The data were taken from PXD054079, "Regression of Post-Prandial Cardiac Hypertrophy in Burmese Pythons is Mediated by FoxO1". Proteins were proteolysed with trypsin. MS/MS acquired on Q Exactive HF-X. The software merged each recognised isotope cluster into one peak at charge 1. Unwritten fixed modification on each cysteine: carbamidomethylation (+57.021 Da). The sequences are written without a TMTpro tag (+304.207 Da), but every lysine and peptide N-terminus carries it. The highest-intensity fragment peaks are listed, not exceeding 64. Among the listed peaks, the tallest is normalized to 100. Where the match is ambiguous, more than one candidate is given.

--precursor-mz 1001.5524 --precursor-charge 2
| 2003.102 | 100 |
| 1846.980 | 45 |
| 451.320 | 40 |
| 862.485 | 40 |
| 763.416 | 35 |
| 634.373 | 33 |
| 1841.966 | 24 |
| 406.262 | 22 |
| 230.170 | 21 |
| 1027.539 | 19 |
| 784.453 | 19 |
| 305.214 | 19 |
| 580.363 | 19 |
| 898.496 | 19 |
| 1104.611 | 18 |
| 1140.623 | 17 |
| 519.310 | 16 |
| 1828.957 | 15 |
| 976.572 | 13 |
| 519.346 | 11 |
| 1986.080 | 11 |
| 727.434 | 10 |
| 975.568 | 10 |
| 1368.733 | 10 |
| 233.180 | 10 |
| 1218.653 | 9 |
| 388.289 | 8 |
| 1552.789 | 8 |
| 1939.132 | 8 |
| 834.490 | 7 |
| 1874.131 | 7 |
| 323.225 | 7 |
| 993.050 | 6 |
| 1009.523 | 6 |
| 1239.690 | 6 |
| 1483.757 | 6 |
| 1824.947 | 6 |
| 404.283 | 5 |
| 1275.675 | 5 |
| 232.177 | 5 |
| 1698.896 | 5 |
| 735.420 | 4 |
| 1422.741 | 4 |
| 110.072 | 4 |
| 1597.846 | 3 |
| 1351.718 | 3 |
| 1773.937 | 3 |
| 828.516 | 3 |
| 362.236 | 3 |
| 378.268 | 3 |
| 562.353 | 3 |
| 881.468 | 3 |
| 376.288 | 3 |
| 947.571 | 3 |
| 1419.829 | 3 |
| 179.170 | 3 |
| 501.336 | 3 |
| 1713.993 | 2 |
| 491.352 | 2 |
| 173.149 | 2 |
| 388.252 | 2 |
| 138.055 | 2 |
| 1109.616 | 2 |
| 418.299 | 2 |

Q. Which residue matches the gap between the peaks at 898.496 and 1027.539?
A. Measured gap 129.043 versus residue mass 129.043: a match to glutamate (E).

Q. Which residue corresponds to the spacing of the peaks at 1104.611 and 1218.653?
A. Between the peaks lies a gap of 114.042, matching asparagine (N), for which the residue mass is 114.043.

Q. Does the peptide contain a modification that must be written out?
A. No modification to report.

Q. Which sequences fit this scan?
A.
1. TIDEVIENGFEK, probability 99%

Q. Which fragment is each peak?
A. 451.32 y1; 862.49 b5; 763.42 b4; 634.37 b3; 406.26 b1; 1027.54 y6; 784.45 y4; 305.21 cleaved tag; 580.36 y2; 898.50 y5; 1104.61 b7; 1140.62 y7; 519.35 b2; 727.43 y3; 975.57 b6; 1368.73 y9; 1218.65 b8; 834.49 a5; 1009.52 y6-H2O; 1239.69 y8; 1483.76 y10; 1275.68 b9; 735.42 a4; 1422.74 b10; 1351.72 y9-NH3; 378.27 a1; 562.35 y2-H2O; 881.47 y5-NH3; 947.57 a6; 501.34 b2-H2O; 491.35 a2

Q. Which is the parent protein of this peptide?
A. Presequence protease, mitochondrial (PITRM1, A0A9F5J351), residues 315 to 326.

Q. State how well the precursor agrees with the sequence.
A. m/z calculated: 1001.5531. Resulting error: -0.7 ppm.

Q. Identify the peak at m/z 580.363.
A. The ion observed at m/z 580.363 is y2. It represents the last 2 residues (EK), charge 1+.

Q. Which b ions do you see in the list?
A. b1, b2, b3, b4, b5, b6, b7, b8, b9 and b10.